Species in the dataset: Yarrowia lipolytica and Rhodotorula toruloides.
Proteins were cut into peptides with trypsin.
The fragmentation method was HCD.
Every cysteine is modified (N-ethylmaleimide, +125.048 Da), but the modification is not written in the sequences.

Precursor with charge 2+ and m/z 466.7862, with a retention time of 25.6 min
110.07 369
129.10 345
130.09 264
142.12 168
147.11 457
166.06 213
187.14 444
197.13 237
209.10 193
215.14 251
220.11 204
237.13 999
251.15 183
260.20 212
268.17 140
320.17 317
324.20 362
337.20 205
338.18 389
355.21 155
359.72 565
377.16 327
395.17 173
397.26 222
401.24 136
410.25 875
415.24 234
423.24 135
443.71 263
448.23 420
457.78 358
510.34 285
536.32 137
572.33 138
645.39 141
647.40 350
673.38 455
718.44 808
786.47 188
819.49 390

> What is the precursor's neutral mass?
931.558 Da = 2 × (m/z − 1.00728).

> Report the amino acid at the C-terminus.
It is lysine (K).

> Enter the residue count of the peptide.
8 residues.

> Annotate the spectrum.
m/z 147.11: y1 +K
m/z 260.20: y2 +I
m/z 397.26: y3 +H
m/z 510.34: y4 +L
m/z 647.40: y5 +H
m/z 324.20: y5++
m/z 718.44: y6 +A
m/z 359.72: y6++
m/z 819.49: y7 +T
m/z 410.25: y7++
m/z 215.14: b2 +LT
m/z 423.24: b4 +AH
m/z 536.32: b5 +L
m/z 673.38: b6 +H
m/z 337.20: b6++
m/z 786.47: b7 +I
m/z 129.10: y1-H2O
m/z 130.09: y1-NH3
m/z 401.24: y7-H2O++
m/z 197.13: b2-H2O
m/z 268.17: b3-H2O
m/z 187.14: a2
m/z 645.39: a6
m/z 457.78: precursor-H2O++
m/z 209.10: internal AH
m/z 251.15: internal HL
m/z 110.07: immonium H

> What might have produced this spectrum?
LTAHLHIK (confidence 99%)

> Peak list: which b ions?
b2, b4, b5, b6 and b7.

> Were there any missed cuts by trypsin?
Missed sites: 0.

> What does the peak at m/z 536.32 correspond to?
The signal at m/z 536.32 corresponds to b5, namely the first 5 residues (LTAHL), charge 1+.